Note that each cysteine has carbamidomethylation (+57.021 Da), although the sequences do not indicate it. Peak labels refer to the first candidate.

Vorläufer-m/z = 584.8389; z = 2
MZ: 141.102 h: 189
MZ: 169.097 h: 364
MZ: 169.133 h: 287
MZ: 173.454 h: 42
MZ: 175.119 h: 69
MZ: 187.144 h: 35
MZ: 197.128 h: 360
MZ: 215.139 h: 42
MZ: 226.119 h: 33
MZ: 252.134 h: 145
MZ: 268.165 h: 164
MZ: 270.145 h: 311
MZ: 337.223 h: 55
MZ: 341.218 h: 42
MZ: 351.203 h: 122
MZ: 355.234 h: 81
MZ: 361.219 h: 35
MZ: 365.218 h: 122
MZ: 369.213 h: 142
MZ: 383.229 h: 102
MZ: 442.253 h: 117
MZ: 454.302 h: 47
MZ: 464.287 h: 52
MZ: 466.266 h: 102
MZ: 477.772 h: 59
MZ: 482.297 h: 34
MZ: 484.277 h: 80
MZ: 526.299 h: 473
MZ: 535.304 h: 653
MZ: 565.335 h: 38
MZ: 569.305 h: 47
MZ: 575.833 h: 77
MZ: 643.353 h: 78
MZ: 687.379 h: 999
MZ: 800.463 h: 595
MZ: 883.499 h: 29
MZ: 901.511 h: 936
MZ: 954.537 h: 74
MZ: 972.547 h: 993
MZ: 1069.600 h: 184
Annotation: y1 = 175.119, y3 = 361.219, y6 = 687.379, y7 = 800.463, y8 = 901.511, y9 = 972.547, y10 = 1069.600, y10++ = 535.304, b2 = 197.128, b3 = 268.165, b4 = 369.213, b5 = 482.297, y5-NH3 = 569.305, y8-H2O = 883.499, y8-H2O++ = 442.253, y9-H2O = 954.537, y9-H2O++ = 477.772, y10-H2O++ = 526.299, b4-H2O = 351.203, b5-H2O = 464.287, b6-H2O = 565.335, a2 = 169.133, a4 = 341.218, a5 = 454.302, p-H2O++ = 575.833, int PA-CO = 141.102, int PA = 169.097, int TI-CO = 187.144, int TI = 215.139, int PQ = 226.119, int PAT-H2O = 252.134, int PAT = 270.145, int PATI = 383.229, int PATIT = 484.277
Candidate sequences:
  VPATITPQSVR (prob. 99%)
Calculated mass: 1167.6612 Da | Precursor error: +1.8 ppm | Backbone bonds with an ion: 7 of 10 | From protein: Phosphate acetyltransferase (pta, A0AA86DY27) | Location: 329-339 | Protein's organism: Sulfurospirillum multivorans

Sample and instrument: Species listed for the study: Sulfurospirillum multivorans and Sulfurospirillum cavolei NBRC 109482. Sample conditions: material: cells; extract: crude extract, short SDS gel cleanup. Proteins were subjected to digestion with trypsin. Recorded with HCD fragmentation (instrument: Orbitrap Fusion).